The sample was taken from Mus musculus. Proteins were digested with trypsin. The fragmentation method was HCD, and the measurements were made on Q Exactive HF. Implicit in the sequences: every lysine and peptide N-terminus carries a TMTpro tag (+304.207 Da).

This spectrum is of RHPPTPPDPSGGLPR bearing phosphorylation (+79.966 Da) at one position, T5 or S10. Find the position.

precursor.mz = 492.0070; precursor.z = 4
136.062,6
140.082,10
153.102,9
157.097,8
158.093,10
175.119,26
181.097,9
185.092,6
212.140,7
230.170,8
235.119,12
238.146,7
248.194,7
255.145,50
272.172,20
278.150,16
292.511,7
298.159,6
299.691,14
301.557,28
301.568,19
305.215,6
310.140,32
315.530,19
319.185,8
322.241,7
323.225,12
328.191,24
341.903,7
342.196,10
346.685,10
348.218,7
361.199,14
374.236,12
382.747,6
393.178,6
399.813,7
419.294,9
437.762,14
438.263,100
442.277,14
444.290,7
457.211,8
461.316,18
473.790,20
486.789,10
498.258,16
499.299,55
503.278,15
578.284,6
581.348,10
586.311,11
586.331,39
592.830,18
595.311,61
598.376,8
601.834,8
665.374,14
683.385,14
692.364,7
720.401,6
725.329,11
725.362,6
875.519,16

The modified residue is T5: RHPPT[Phospho]PPDPSGGLPR. A fit to y7++ at 342.196, y6+ at 586.331 and y7+ at 683.385 is obtained with T5 and not with S10.

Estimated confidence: confident, 99%
Annotation: {"y1+": 175.119, "y2+": 272.172, "y4+": 442.277, "y5+": 499.299, "y6+": 586.331, "y7+": 683.385, "y7++": 342.196, "b1+": 461.316, "b2+": 598.376, "b2++": 299.691, "b3++": 348.218, "y1-NH3+": 158.093, "y2-NH3+": 255.145, "y7-H2O+": 665.374, "b2-NH3+": 581.348, "b5-H3PO4+": 875.519, "b5-H3PO4++": 438.263, "b6-H3PO4++": 486.789, "b8-H3PO4++": 592.830, "internal PS-CO": 157.097, "internal PS": 185.092, "internal HP": 235.119, "internal PPD": 310.140, "whole tag": 305.215}